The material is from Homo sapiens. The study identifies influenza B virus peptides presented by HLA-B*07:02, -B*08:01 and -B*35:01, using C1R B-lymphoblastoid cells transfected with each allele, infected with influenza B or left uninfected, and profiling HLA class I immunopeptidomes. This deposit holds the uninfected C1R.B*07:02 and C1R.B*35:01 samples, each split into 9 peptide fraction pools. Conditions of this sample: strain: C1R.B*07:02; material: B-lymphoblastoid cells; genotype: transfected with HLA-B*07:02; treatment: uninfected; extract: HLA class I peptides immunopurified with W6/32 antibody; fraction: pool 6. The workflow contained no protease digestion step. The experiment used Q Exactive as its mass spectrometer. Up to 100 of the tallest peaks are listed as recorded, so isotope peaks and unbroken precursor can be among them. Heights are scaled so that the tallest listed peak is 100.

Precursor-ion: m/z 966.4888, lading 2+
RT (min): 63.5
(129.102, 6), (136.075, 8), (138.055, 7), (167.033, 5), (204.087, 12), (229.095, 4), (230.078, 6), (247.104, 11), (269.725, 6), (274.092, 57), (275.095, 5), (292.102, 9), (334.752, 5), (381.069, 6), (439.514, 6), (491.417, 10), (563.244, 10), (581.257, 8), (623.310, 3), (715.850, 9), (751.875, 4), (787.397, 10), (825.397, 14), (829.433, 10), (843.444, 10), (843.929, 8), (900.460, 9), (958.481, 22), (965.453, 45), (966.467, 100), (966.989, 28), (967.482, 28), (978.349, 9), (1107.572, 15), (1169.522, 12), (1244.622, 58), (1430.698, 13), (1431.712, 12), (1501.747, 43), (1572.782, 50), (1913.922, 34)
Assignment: [Gln->pyro-Glu]-QPDKENVSLLHWAAINN 99%
Modifications: cyclisation to pyroglutamate on the N-terminus; Precursor mass error: +4.8 ppm; Bonds covered: 8 of 16; Species: Homo sapiens; Precursor neutral mass: 1930.963 Da; Order taken from the database: Q1-E5, N6-L10
Fragment matches:
247.104	y2
825.397	y7
581.257	b5
1107.572	b10
1244.622	b11
1430.698	b12
715.850	b12^2+
1501.747	b13
1572.782	b14
843.444	b15^2+
900.460	b16^2+
229.095	y2-H2O
230.078	y2-NH3
563.244	b5-H2O
1431.712	b12 M+1